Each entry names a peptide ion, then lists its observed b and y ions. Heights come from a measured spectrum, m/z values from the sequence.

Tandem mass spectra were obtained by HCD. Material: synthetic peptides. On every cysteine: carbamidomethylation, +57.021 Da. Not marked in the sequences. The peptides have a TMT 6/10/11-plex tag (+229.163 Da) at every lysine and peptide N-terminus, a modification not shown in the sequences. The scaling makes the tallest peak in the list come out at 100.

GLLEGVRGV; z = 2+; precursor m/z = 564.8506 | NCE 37
118.086	8	y1
175.108	35	y2
287.192	36	b1
331.209	12	y3
400.276	35	b2
430.277	3	y4
477.800	100	b7(2+)
487.299	80	y5
506.311	15	b8(2+)
513.360	44	b3
616.341	10	y6
642.402	42	b4
699.424	48	b5
729.425	12	y7
798.492	20	b6
842.509	6	y8

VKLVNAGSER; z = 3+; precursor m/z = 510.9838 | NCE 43
175.119	100	y1
304.162	5	y2
329.239	21	b1
343.752	42	b2(2+)
391.194	4	y3
400.294	45	b3(2+)
448.215	11	y4
449.828	32	b4(2+)
506.850	58	b5(2+)
519.252	19	y5
542.368	20	b6(2+)
570.879	29	b7(2+)
601.856	20	y9(2+)
614.395	9	b8(2+)
633.295	28	y6
678.916	12	b9(2+)
686.497	2	b2
732.363	16	y7
799.581	2	b3
845.448	13	y8
898.649	2	b4

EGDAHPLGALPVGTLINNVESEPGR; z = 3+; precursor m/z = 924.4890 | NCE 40
175.119	13	y1
329.193	54	y3
359.213	5	b1
370.182	85	b5(2+)
416.234	2	b2
418.709	16	b6(2+)
458.236	3	y4
475.251	15	b7(2+)
503.761	54	b8(2+)
531.261	85	b3
539.280	36	b9(2+)
545.268	16	y5
595.822	9	b10(2+)
602.298	100	b4
674.310	9	y6
693.355	3	y13(2+)
739.357	94	b5
773.379	7	y7
836.410	2	b6
887.422	8	y8
949.494	3	b7
1001.465	16	y9
1006.516	9	b8
1049.578	5	b19(2+)
1077.553	10	b9
1114.549	15	y10
1190.637	4	b10
1227.633	8	y11
1328.680	4	y12
1385.702	17	y13
1484.770	6	y14
1581.823	39	y15
1694.907	2	y16
1822.966	4	y18